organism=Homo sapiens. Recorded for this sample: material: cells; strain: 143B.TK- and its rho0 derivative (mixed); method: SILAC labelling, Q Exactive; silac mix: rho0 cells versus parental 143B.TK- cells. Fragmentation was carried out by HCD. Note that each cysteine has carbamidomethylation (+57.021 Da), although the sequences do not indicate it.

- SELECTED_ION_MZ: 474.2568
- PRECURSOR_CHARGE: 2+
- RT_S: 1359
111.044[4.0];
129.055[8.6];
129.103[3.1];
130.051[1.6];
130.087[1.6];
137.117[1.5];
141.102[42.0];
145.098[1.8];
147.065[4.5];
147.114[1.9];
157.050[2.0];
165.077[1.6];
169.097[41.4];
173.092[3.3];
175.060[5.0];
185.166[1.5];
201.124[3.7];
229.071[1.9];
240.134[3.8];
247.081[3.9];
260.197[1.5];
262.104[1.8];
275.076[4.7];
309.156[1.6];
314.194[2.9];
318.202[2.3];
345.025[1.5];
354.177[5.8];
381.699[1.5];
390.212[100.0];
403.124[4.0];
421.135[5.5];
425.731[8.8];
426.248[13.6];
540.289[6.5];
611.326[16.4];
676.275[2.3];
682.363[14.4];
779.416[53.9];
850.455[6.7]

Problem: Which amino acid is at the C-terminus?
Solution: The residue is arginine (R).

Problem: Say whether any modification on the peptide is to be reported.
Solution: None to report.

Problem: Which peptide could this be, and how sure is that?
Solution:
#1 PAPAANPGPR	firm

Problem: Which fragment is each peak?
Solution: 141.102 -> a2; 169.097 -> b2; 240.134 -> int. APA; 354.177 -> int. PAAN; 381.699 -> y8-NH3++; 390.212 -> y8++; 425.731 -> y9++; 426.248 -> y4; 540.289 -> y5; 611.326 -> y6; 682.363 -> y7; 779.416 -> y8; 850.455 -> y9

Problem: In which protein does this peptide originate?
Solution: Mitogen-activated protein kinase-binding protein 1 (MAPKBP1, O60336), residues 843 to 852.

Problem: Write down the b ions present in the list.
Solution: b2.

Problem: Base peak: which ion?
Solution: The identity of the m/z 390.212 peak is y8++: the last 8 residues (PAANPGPR), charge 2+.